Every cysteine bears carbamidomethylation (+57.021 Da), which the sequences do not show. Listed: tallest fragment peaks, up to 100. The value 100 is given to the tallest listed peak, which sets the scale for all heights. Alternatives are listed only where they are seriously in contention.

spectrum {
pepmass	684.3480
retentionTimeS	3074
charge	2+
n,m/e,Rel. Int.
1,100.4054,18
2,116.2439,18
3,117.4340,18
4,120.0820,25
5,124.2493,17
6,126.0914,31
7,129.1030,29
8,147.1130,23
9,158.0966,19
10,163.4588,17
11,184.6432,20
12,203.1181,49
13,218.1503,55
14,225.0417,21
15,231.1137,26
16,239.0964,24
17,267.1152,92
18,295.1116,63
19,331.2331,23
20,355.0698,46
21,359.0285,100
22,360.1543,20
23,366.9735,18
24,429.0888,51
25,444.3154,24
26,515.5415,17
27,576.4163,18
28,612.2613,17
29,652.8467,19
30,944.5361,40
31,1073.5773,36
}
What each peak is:
ion	m/z
y1	147.1130
y2	218.1503
y3	331.2331
y4	444.3154
y8	944.5361
y9	1073.5773
b2	295.1116
y1-H2O	129.1030
b2-CH4SO	231.1137
b3-CH4SO	360.1543
a2	267.1152
imm F	120.0820
imm K(ac)-NH3	126.0914
Proposed sequence: M[Oxidation]FESENK[Acetyl]ILAK
Estimated confidence: 99%
Also possible: nothing close
Explained intensity: 49% | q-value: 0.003 | From protein: tRNA (guanosine(18)-2'-O)-methyltransferase TARBP1 (Tarbp1, E9Q368) | Position in protein: 343-353 | Order taken from the database: M1-F2, S4-K7

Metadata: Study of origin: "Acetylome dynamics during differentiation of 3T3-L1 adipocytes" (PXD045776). Taxon: Mus musculus. The sample: strain: 3T3-L1; material: differentiating adipocyte cells; extract: acetyl-lysine peptide immunoaffinity enrichment. Digested with trypsin. Recorded on Q Exactive HF.